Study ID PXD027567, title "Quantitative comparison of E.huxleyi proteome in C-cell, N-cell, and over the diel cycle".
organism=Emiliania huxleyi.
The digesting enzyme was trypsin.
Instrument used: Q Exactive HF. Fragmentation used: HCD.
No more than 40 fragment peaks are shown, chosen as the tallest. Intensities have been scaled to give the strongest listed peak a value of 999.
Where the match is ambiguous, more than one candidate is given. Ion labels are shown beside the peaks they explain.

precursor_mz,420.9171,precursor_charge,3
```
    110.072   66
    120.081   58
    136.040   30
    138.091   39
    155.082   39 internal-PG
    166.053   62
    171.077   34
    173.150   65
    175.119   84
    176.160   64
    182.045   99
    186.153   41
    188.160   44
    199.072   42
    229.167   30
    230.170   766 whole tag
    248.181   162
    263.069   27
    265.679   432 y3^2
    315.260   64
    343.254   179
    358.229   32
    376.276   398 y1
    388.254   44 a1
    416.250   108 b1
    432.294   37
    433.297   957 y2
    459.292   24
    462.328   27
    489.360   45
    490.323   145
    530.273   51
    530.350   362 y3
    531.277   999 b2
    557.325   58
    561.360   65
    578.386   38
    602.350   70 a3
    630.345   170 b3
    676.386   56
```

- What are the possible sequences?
  [+229.1629]-WDVTPGK[+229.1629]
Assignment confidence: near certain